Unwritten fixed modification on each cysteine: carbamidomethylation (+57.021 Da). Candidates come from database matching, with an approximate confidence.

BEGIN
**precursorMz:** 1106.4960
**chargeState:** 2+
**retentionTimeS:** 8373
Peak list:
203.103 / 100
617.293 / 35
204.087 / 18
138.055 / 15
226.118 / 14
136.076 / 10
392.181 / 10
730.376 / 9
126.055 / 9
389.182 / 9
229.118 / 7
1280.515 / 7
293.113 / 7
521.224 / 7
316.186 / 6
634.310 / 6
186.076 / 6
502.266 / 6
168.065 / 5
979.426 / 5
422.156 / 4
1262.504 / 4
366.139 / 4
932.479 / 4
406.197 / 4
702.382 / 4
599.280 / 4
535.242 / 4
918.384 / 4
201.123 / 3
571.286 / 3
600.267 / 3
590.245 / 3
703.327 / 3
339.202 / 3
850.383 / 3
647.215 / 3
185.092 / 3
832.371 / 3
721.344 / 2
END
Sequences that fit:
* VEYELSEEGDEPQYLDLPS [high, 99%]
Modified residues: none; Elemental formula: C97H142N20O39; Monoisotopic mass: 2210.9743 Da; Precursor mass error: +1.4 ppm; Share of listed intensity explained: 77%; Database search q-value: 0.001; Source protein: Fibronectin (FN1, P02751); Measured neutral mass: 2210.977 Da; Specificity: one end was not made by the enzyme
Annotation: y_2 203.103 | y_3 316.186 | y_8 932.479 | b_2 229.118 | b_3 392.181 | b_4 521.224 | b_5 634.310 | b_6 721.344 | b_7 850.383 | b_8 979.426 | b_11 1280.515 | y_2-18 185.092 | b_6-18 703.327 | b_7-18 832.371 | b_11-18 1262.504 | a_2 201.123 | internal PQ 226.118 | internal EY 293.113 | internal PQY 389.182 | internal YEL 406.197 | internal EYE 422.156 | internal PQYL 502.266 | internal EYEL 535.242 | internal PQYLD 617.293 | internal PQYLDL 730.376 | immonium Y 136.076

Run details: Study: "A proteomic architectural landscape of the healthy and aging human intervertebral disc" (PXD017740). Sample: Homo sapiens. Sample details: material: intervertebral disc; extract: 4M guanidine hydrochloride extract, tryptic peptides; fraction: high pH reversed-phase fraction 2. Digestion was done with trypsin. Spectra were recorded on Orbitrap Fusion Lumos using HCD fragmentation.